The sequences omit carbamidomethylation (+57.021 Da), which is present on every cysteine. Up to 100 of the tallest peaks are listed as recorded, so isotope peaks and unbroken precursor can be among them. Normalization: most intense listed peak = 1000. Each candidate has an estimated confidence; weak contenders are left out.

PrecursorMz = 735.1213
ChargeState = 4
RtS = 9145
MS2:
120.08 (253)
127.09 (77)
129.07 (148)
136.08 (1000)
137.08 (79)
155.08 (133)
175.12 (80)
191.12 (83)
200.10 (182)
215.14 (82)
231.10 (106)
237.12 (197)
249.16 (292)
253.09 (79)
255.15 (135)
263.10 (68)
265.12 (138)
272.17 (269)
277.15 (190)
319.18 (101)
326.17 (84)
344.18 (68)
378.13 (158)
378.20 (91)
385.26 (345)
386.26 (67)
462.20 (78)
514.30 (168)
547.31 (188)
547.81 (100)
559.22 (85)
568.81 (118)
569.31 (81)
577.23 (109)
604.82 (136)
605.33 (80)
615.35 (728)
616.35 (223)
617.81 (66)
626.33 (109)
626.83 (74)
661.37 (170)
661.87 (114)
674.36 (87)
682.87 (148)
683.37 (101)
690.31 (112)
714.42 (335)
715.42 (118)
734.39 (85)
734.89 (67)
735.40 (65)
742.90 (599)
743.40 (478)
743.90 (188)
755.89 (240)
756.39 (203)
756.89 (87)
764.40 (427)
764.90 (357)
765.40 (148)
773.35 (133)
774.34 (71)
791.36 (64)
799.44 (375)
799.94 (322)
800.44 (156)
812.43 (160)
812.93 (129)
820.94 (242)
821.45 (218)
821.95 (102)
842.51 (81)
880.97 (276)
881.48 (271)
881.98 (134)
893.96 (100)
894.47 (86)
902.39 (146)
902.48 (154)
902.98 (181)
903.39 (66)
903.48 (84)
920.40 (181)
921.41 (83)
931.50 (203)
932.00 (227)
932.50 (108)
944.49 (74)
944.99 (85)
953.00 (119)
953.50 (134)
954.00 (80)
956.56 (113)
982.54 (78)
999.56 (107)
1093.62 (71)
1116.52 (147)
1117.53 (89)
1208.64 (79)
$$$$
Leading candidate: AGAFDDLTELTYLYLDHNK[+43.0058]VTELPR
Assignment confidence: 0.85
Other contenders: none in contention
Elemental formula: C132H201N33O43; Theoretical neutral mass: 2936.4556 Da; Explained intensity: 69%; Bonds covered: 21 of 24; Species: Homo sapiens; Neutral mass: 2936.456 Da
Peak annotations: 120.08 Imm-F, 129.07 b2, 136.08 Imm-Y, 137.08 Imm-Y iso1, 175.12 y1, 200.10 b3, 215.14 int. LT, 231.10 int. TE, 237.12 int. TY-CO, 249.16 int. YL-CO, 253.09 int. DH, 255.15 y2-NH3, 263.10 int. FD, 265.12 int. TY, 272.17 y2, 277.15 int. YL, 326.17 int. LTE-H2O, 344.18 int. LTE, 378.13 int. FDD, 378.20 int. LTY, 385.26 y3, 386.26 y3 iso1, 462.20 b5, 514.30 y4, 559.22 b6-H2O, 568.81 y9++, 569.31 y9++ iso1, 577.23 b6, 615.35 y5, 616.35 y5 iso1, 617.81 y10-NH3++, 626.33 y10++, 626.83 y10++ iso1, 674.36 y11-NH3++, 682.87 y11++, 683.37 y11++ iso1, 690.31 b7, 714.42 y6, 715.42 y6 iso1, 755.89 y12-NH3++, 756.39 y12-NH3++ iso1, 756.89 y12-NH3++ iso2, 764.40 y12++, 764.90 y12++ iso1, 765.40 y12++ iso2, 773.35 b8-H2O, 774.34 b8-H2O iso1, 791.36 b8, 812.43 y13-NH3++, 812.93 y13-NH3++ iso1, 820.94 y13++, 821.45 y13++ iso1, 821.95 y13++ iso2, 893.96 y14-NH3++, 894.47 y14-NH3++ iso1, 902.39 b9-H2O, 902.48 y14++, 902.98 y14++ iso1, 903.39 b9-H2O iso1, 903.48 y14++ iso2, 920.40 b9, 921.41 b9 iso1, 944.49 y15-NH3++, 944.99 y15-NH3++ iso1, 953.00 y15++, 953.50 y15++ iso1, 954.00 y15++ iso2, 982.54 y8-NH3, 999.56 y8, 1116.52 b11-H2O, 1117.53 b11-H2O iso1

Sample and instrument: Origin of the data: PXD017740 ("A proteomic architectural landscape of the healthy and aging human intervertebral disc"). Taxonomy: Homo sapiens. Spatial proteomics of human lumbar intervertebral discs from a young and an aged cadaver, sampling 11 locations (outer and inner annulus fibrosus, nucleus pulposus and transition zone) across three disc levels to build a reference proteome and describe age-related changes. Pulverised disc tissue extracted with 4M GuHCl, ethanol precipitated, reduced/alkylated, trypsin/LysC digested, high-pH reversed-phase fractionated into 4 fractions; nanoLC C18 50 cm, Orbitrap Fusion Lumos, positive DDA, HCD, label-free MaxQuant LFQ. The sample: material: intervertebral disc; extract: 4M guanidine hydrochloride extract, tryptic peptides; fraction: high pH reversed-phase fraction 2. Protein cleavage by trypsin. The peptide ions were fragmented by HCD; the mass spectrometer was Orbitrap Fusion Lumos.